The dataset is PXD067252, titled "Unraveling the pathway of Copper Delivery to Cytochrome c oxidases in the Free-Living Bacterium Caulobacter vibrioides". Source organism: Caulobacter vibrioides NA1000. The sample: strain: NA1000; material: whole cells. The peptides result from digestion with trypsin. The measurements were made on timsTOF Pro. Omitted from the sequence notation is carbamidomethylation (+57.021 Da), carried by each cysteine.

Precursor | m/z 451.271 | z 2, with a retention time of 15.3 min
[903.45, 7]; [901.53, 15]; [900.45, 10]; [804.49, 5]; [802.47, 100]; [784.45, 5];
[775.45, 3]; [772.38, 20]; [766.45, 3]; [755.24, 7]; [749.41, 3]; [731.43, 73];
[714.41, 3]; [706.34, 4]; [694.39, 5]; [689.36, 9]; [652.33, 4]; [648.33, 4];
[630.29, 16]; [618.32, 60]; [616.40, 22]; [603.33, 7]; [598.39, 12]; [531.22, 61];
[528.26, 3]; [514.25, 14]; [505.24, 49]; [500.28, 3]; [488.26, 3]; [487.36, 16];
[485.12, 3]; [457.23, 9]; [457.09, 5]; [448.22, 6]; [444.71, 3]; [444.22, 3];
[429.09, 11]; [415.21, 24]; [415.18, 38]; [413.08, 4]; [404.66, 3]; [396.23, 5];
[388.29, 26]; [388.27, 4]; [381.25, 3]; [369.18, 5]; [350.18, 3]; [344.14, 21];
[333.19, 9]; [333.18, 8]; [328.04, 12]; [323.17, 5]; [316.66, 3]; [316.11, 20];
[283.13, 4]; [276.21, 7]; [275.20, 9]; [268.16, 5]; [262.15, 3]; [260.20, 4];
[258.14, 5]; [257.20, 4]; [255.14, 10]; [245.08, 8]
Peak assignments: 802.47 y7, 731.43 y6, 415.18 b4, 388.29 y3, 616.40 y5, 344.14 DEV internal, 316.11 ADE internal, 487.36 y4, 901.53 precursor, 514.25 b5, 598.39 y5-H2O, 457.23 DEVI internal, 275.20 y2, 258.14 a3, 784.45 y7-H2O, 257.20 y2-H2O, 714.41 y6-NH3
First choice: VADEVIKK, probability 99%
Monoisotopic mass: 900.5280 Da | Explained intensity: 47% | Backbone bonds with an ion: 6 of 7 | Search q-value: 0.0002 | Protein match: Elongation factor G (fusA, B8H414) | Location: 683-690 | Species: Caulobacter vibrioides | Observed mass: 900.527 Da | Specificity: one end was not made by the enzyme | Residues whose order the peaks leave open: none